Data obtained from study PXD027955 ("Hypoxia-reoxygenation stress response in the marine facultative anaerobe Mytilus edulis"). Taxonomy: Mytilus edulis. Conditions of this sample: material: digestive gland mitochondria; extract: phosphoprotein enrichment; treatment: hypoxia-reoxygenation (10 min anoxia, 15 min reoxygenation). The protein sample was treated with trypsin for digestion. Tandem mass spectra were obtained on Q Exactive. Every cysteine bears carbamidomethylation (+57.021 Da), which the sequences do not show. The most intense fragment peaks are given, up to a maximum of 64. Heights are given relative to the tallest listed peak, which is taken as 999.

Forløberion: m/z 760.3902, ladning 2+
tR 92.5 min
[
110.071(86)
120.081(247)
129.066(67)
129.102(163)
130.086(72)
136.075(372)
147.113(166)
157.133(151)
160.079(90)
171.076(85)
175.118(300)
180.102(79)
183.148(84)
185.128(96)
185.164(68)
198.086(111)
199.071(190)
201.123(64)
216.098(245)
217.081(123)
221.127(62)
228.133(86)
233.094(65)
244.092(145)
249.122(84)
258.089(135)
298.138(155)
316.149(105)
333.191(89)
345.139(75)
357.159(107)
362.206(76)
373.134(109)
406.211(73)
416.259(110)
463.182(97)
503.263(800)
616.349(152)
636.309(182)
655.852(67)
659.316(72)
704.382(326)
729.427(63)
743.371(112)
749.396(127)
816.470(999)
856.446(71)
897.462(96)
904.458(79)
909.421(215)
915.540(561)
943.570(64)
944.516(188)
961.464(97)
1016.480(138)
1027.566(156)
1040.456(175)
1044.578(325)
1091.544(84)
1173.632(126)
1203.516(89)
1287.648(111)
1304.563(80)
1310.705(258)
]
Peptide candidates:
#1 ESVIM(ox)TNILPCVK | highly likely, 90%
Modified residues: oxidation on M5
Monoisotopic mass: 1518.7786 Da
Error: -8.4 ppm
Explained intensity: 25%
Cleavages seen: 9 of 12
Protein: PPP2R1 (MEDL_18383, A0A8S3R522)
Precursor neutral mass: 1518.766 Da
Identified fragments:
129.10 y_1-H2O
130.09 y_1-NH3
147.11 y_1
199.07 b_2-H2O
217.08 b_2
298.14 b_3-H2O
316.15 b_3
357.16 int. PCV
406.21 y_3
503.26 y_4
616.35 y_5
659.32 b_6-H2O
729.43 y_6
904.46 b_8
944.52 y_8
1091.54 y_9